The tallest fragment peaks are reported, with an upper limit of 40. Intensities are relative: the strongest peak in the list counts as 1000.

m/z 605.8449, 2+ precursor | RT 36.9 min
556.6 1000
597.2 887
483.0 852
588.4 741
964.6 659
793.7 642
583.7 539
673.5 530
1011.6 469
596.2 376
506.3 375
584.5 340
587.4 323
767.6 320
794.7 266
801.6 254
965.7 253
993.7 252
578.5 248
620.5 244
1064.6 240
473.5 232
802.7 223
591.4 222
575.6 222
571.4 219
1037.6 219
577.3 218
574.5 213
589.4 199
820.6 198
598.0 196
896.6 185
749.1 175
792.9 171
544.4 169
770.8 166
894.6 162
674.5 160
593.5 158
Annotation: y5+ = 544.4, y6+ +E = 673.5, y7+ +K = 801.6, y8+ +Y = 964.6, y8++ = 483.0, y9++ +F = 556.6, b7+ = 894.6, b8+ +V = 993.7, b9+ +A = 1064.6, prec-H2O++ = 597.2, y6+ isotope = 674.5, y8+ isotope = 965.7
Rank 1: VFYKENIVAK (very high)
Elemental formula: C58H91N13O15; Error: -0.4 ppm; Share of listed intensity explained: 40%; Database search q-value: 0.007; Order taken from the database: N6-I7

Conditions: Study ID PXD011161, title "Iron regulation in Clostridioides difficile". The sample was taken from Clostridioides difficile 050-P50-2011. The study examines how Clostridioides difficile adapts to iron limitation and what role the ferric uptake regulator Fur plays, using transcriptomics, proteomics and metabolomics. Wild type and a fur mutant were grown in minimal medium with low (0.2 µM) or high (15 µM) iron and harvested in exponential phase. Cells lysed by sonication in urea/thiourea/CHAPS buffer, acetone precipitation, SDS-PAGE with lanes cut into 10 slices, in-gel trypsin digestion; nanoLC (self-packed C18, 80 min acetic acid/acetonitrile gradient) on an Orbitrap Elite. Experimental condition: material: cells (cytoplasmic proteome); genotype: wild type; treatment: high iron; dose: 15 µM iron; time: exponential growth phase; medium: Clostridium difficile minimal medium (CDMM). Proteins were subjected to digestion with trypsin. Instrument = LTQ Orbitrap Elite; fragmentation = CID. Fragment m/z values are accurate only to about 0.5.